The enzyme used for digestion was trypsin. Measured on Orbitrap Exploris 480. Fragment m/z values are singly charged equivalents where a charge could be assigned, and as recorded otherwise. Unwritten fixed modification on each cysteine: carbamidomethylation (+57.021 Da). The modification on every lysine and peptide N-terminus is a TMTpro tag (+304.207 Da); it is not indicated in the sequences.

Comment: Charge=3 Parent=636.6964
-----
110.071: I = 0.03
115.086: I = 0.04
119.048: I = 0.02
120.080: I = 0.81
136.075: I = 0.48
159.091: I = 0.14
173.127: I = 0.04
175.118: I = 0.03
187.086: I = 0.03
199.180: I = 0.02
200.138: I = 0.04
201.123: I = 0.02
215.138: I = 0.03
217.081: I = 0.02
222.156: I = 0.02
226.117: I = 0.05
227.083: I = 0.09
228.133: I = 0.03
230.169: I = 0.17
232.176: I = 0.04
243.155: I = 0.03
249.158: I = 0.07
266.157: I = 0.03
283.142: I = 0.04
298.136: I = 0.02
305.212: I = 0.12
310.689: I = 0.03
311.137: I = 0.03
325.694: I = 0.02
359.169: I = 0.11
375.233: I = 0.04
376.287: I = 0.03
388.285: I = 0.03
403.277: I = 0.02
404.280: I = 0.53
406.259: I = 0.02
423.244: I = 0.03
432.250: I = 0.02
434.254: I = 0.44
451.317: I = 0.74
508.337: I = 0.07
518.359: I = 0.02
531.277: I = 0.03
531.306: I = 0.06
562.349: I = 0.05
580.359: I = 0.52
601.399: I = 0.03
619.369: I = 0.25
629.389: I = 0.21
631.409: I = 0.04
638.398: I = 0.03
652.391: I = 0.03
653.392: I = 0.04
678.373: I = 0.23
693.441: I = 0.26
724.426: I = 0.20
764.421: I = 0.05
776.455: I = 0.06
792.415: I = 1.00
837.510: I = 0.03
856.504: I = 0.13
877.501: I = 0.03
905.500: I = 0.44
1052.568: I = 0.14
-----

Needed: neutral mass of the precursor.
Neutral mass: 1907.067 Da; formula: (m/z − 1.00728) × 3.

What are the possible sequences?
- EPFNLFYIEK: 99%

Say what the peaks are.
120.080: immonium F | 136.075: immonium Y | 200.138: int. NL-CO | 228.133: int. NL | 283.142: int. FY-CO | 305.212: intact tag | 311.137: int. FY | 359.169: int. PFN | 406.259: a1 | 434.254: b1 | 451.317: y1 | 531.306: b2 | 562.349: y2-H2O | 580.359: y2 | 678.373: b3 | 693.441: y3 | 764.421: a4 | 792.415: b4 | 856.504: y4 | 877.501: a5 | 905.500: b5 | 1052.568: b6

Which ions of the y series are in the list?
y1, y2, y3 and y4.

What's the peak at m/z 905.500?
m/z 905.500 is labelled b5, which refers to the first 5 residues (EPFNL), charge 1+.

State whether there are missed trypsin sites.
None.